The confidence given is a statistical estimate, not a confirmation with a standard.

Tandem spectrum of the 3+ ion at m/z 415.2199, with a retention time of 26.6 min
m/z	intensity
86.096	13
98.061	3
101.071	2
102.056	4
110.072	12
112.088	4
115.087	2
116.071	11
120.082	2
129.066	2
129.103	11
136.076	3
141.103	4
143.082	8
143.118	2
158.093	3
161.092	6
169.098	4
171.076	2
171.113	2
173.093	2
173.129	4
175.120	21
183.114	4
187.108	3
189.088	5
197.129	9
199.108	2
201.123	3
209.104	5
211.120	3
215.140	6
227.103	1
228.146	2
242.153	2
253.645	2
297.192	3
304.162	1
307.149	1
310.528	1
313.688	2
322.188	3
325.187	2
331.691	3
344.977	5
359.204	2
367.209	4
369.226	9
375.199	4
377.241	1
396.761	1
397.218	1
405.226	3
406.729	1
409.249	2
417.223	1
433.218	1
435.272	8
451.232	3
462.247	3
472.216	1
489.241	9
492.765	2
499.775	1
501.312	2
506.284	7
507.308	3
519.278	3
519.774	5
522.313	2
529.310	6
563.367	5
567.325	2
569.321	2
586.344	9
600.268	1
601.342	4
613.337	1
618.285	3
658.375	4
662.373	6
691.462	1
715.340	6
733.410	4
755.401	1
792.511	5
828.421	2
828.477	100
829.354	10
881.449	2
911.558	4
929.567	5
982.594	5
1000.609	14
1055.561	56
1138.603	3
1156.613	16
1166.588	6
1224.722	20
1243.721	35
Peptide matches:
- STARLPENAER (almost certain, 99%)
Formula: C50H86N18O19; Calculated monoisotopic mass: 1242.6317 Da; Error: +5.0 ppm; Cleavages seen: 10 of 10; From protein: Tyrosine-protein phosphatase non-receptor type 21 (PTPN21, Q16825); Position in protein: 914-924; Measured neutral mass: 1242.638 Da
What each peak is:
86.096,imm. L/I
102.056,imm. E
112.088,imm. R-NH3
158.093,y1-NH3
161.092,a2
171.076,b2-H2O
175.120,y1
189.088,b2
304.162,y2
313.688,b6²⁺
375.199,y3
472.216,y4-NH3
489.241,y4
492.765,y8²⁺
501.312,a5
519.278,y9-H2O²⁺
519.774,y9-NH3²⁺
529.310,b5
600.268,y5-H2O
618.285,y5
715.340,y6
755.401,b7
828.421,y7
1055.561,y9
1138.603,y10-H2O
1156.613,y10
Likely interfering peptide: EIAHTKKLFR, 3+, precursor 414.92. Ions: y2 322.188, y3 435.272, b4 451.232, y4 563.367, y5 691.462, y6 792.511, y7 929.567, y8 1000.609

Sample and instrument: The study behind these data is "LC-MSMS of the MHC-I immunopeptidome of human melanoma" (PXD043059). Material from Homo sapiens was analysed. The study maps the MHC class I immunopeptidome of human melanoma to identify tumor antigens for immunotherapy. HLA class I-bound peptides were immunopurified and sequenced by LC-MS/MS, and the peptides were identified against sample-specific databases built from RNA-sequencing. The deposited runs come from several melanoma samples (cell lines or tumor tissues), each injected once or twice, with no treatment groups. No protease step here; the peptides were measured undigested. Instrument: orbitrap.